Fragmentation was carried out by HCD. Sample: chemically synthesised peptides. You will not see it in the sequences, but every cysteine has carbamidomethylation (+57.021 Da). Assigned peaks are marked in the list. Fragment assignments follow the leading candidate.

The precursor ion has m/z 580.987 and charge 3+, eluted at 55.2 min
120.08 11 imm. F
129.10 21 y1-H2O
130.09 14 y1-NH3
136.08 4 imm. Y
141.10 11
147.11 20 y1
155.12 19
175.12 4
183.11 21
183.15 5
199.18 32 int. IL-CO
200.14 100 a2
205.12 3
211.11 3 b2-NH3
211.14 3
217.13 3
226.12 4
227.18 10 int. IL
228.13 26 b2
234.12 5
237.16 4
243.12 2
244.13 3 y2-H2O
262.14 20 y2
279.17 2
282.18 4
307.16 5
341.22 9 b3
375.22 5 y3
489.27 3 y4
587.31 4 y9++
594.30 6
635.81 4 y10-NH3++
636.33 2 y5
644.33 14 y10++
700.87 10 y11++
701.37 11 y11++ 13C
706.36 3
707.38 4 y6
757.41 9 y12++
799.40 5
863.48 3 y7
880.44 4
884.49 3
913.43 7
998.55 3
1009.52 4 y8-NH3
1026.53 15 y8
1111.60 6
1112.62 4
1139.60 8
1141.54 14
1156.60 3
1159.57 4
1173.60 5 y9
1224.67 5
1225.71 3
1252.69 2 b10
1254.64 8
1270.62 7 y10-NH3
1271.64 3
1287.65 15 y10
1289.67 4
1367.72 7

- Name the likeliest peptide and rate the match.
  NILINFYRAFNLDK (very high)

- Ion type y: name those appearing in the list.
  y1, y2, y3, y4, y5, y6, y7, y8, y9, y10, y11 and y12.

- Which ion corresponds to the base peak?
  The m/z 200.14 peak is a2, meaning the first 2 residues (NI), charge 1+, minus CO.

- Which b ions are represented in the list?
  b2, b3 and b10.

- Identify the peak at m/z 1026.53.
  The ion at m/z 1026.53 is y8, corresponding to the last 8 residues (YRAFNLDK), charge 1+.